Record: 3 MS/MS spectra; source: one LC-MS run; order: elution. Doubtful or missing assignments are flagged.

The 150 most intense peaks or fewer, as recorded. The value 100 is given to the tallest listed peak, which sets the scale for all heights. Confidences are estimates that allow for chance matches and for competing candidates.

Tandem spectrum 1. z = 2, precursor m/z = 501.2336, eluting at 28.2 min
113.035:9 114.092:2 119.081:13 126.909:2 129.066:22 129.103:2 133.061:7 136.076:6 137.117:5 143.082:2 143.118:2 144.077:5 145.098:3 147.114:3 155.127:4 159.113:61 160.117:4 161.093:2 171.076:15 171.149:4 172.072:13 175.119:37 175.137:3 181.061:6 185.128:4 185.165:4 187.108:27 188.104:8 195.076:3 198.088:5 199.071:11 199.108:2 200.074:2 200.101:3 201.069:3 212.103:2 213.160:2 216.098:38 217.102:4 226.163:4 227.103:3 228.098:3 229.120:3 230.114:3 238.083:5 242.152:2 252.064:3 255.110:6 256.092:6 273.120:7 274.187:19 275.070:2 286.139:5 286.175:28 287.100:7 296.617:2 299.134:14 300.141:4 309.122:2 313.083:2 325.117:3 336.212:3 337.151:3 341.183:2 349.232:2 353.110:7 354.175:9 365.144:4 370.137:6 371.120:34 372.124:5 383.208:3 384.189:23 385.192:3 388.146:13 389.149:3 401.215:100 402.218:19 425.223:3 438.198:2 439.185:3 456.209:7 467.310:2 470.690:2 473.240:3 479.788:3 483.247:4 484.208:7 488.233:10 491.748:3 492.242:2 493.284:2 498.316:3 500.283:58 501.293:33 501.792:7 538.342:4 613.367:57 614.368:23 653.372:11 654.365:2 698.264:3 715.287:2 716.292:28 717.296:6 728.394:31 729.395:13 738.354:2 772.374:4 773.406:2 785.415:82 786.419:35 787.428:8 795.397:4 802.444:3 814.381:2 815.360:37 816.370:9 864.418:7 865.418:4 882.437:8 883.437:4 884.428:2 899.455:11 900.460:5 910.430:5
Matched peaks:
  185.128 y1
  488.233 y4
  815.360 y6
  187.108 b2
  286.175 b3
  716.292 b6
  159.113 a2
  160.117 a2 M+1
  717.296 b6 M+1
  816.370 y6 M+1
Possible identities:
1) SVVC[+125.0477]SDTR[+10.0083] [40%]

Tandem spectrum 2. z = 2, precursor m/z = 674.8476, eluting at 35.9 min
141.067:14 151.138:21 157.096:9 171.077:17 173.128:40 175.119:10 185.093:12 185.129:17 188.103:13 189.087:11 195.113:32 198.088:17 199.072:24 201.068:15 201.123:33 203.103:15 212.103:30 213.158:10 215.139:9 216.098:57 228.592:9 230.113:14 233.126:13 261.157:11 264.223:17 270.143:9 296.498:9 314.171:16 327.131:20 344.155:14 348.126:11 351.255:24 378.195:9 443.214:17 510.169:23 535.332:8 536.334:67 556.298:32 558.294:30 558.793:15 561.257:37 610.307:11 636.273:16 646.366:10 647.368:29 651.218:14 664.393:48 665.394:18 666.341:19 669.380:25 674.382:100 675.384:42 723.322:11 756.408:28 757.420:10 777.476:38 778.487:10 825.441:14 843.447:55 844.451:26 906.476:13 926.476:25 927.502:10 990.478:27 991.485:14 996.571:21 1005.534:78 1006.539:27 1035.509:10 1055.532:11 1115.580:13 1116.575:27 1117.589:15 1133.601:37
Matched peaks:
  151.138 y1
  264.223 y2
  351.255 y3
  536.334 y5
  664.393 y6
  777.476 y7
  1005.534 y8
  1133.601 y9
  216.098 b2
  344.155 b3
  647.368 y6-NH3
  1115.580 y9-H2O
  1116.575 y9-NH3
  558.294 y9-H2O++
  198.088 b2-H2O
  199.072 b2-NH3
  327.131 b3-NH3
  188.103 a2
  173.128 internal SL-CO
  201.123 internal SL
  558.793 y9-H2O++ M+1
  665.394 y6 M+1
  778.487 y7 M+1
  1006.539 y8 M+1
Possible identities:
1) TNQC[+125.0477]LQGQSLK[+4.0251] [90%]

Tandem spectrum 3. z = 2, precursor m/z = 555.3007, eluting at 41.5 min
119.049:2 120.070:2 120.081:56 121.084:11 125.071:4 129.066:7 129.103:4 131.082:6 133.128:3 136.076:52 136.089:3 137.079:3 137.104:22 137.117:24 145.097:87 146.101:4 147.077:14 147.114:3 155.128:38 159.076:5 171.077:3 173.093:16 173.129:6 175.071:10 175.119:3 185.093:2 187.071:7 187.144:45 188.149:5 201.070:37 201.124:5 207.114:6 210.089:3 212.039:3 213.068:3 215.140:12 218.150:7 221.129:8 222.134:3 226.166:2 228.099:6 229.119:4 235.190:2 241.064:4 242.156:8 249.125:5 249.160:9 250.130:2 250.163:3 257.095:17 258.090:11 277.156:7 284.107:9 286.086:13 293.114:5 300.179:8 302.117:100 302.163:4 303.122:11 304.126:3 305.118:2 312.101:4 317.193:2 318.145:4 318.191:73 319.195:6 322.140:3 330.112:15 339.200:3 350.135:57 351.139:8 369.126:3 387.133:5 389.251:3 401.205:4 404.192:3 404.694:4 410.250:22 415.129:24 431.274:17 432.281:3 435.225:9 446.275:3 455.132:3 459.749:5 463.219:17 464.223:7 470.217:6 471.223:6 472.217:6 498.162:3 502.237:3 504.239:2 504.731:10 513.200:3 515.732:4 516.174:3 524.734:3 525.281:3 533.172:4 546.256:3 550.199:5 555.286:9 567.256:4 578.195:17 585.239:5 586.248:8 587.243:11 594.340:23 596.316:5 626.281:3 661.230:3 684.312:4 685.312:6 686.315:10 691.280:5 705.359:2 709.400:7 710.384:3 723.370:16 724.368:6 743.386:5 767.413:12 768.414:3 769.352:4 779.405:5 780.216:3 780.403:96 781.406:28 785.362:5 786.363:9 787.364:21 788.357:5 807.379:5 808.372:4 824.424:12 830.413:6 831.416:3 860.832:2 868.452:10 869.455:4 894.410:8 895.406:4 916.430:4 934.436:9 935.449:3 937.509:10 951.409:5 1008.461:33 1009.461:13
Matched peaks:
  155.128 y1
  226.166 y2
  410.250 y4
  525.281 y5
  596.316 y6
  709.400 y7
  824.424 y8
  937.509 y9
  173.093 b2
  401.205 b4
  137.117 y1-H2O
  145.097 a2
  146.101 a2 M+1
Possible identities:
1) TALDLADPSAK[Label:13C(6)15N(2)] [70%]

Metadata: The sample was obtained from Homo sapiens. Recorded for this sample: strain: HAP1; material: cells; dose: 5 µM; time: 4 hours; extract: diGly (ubiquitin remnant) peptide enrichment. Proteins were proteolysed with trypsin. The spectra come from Q Exactive Plus, and fragmentation was by HCD.